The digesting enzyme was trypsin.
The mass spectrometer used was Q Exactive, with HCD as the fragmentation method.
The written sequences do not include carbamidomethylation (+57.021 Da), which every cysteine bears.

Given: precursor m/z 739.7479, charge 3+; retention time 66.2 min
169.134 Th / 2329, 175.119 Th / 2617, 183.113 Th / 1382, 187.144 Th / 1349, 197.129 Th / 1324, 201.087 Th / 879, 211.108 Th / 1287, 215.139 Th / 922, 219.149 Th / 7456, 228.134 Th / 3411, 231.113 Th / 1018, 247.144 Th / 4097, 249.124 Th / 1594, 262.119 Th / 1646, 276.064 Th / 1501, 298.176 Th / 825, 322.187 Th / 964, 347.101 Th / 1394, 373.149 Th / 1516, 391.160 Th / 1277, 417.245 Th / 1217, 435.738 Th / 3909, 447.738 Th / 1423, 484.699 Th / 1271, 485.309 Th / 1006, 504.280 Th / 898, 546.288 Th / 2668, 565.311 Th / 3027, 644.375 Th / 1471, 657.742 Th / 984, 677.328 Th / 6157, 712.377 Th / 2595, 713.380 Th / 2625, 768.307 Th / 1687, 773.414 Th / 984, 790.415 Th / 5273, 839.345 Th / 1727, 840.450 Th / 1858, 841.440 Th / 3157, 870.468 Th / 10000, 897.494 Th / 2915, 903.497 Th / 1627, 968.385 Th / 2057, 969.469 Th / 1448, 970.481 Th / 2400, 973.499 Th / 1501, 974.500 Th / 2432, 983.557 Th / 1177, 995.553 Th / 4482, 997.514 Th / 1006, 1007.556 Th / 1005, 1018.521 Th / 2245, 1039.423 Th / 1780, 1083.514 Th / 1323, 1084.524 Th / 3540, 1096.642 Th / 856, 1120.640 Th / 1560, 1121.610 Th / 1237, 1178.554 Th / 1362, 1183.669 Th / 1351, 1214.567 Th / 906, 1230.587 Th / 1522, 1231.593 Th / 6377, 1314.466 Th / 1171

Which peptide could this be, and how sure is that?
1. INPVTLATSHSLIPELEINR 99%

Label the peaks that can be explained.
175.119 [y1] | 644.375 [y5] | 773.414 [y6] | 870.468 [y7] | 435.738 [y7++] | 983.557 [y8] | 1096.642 [y9] | 1183.669 [y10] | 995.553 [y18++] | 228.134 [b2] | 897.494 [b9] | 1121.610 [b11] | 211.108 [b2-NH3] | 298.176 [int PVT]

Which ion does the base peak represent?
m/z 870.468 is labelled y7, which refers to the last 7 residues (PELEINR), charge 1+.

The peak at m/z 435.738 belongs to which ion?
It is y7++ at m/z 435.738: the last 7 residues (PELEINR), charge 2+.

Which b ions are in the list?
b2, b9 and b11.

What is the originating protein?
Transketolase-like pyrimidine-binding domain-containing protein (PSYICH_LOCUS10474, A0A9P0GGA5), residues 76 to 95.